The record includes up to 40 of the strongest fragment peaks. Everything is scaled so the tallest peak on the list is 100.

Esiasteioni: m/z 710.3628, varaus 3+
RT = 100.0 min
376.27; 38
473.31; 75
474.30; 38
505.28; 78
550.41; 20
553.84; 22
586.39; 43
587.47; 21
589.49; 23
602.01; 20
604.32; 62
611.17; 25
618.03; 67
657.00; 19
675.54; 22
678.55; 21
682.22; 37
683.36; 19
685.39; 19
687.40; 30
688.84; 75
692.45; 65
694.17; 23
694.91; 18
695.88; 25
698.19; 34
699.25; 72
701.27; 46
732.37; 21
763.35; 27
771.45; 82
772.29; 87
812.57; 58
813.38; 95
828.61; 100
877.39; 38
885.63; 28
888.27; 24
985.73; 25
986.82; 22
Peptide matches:
1. (tmt)-QSFM(ox)FYGAGYQVEK(tmt) (0.90)
Mods: a TMT 6/10/11-plex tag on the N-terminus, oxidation on M4 and a TMT 6/10/11-plex tag on K14
Molecular formula: C93[13C]8H147N19[15N]2O27S
Theoretical neutral mass: 2128.0705 Da
Cleavages seen: 8 of 13
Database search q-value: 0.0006
Protein match: Transmembrane protease serine 2 (TMPRSS2, O15393)
Position in protein: 317-330
Precursor neutral mass: 2128.067 Da
Order not shown by the fragments: Q1-M4, F5-G7
Fragment matches: y1 = 376.27 | y2 = 505.28 | b7^2 = 553.84 | b8^2 = 589.49 | y3 = 604.32 | b9^2 = 618.03 | y10^2 = 695.88 | b10^2 = 699.25 | y4 = 732.37 | b11^2 = 763.35 | b12^2 = 813.38 | b13^2 = 877.39

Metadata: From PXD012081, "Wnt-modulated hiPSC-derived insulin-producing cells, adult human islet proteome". Sample from Homo sapiens. Recorded for this sample: run type: fraction series; material: hiPSC-derived pancreatic endocrine cells and adult pancreatic islets (mixed in TMT pool); extract: basic pH reversed-phase peptide fraction. Digested with trypsin. Recorded with CID fragmentation (instrument: Orbitrap Fusion). Fragment tolerance: 0.5 m/z.